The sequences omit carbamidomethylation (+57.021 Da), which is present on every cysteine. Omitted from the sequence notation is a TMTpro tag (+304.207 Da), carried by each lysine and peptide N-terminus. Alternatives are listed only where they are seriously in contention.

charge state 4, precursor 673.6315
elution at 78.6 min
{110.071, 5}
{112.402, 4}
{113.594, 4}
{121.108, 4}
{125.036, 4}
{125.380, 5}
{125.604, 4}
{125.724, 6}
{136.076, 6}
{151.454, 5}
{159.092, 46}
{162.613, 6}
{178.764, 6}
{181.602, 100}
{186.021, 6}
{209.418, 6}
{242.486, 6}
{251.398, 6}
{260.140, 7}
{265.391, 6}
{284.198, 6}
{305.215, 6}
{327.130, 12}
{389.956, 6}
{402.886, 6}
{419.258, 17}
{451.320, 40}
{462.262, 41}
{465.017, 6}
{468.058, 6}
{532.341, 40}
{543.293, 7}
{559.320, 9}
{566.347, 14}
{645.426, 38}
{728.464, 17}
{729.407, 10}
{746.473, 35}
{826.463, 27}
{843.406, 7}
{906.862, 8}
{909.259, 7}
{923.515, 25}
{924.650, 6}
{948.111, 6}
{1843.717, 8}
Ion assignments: 136.076 = Y immonium, 159.092 = W immonium, 284.198 = internal GLI, 305.215 = whole tag, 327.130 = internal PDN, 419.258 = b1, 451.320 = y1, 462.262 = y5 2+, 532.341 = b2, 566.347 = y2, 645.426 = b3, 728.464 = b4-H2O, 729.407 = y3, 746.473 = b4, 826.463 = y4, 923.515 = y5
Proposed peptide: NLLTWQGLIVPDNPPYDK - confident, 99%
Modifications: only the fixed ones
Source protein: Ubiquitin-conjugating enzyme E2 L3 (Ube2l3, P68037)
Species: Mus musculus
Precursor neutral mass: 2690.497 Da
Termini: one end was not made by the enzyme

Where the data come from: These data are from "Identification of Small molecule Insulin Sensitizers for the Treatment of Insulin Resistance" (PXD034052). The sample material stems from Mus musculus. Reduction, alkylation, SP3 cleanup, trypsin/Lys-C digestion, TMTpro-16plex labelling, pooling, basic pH reverse-phase fractionation (24 fractions, 12 analysed), stage-tip desalting, LC-MS/MS on Orbitrap Eclipse. Experimental condition: multiplex: pooled TMTpro-16plex channels of mixed experimental conditions. Digestion of the proteins employed trypsin. Run on Orbitrap Eclipse, fragmented with HCD.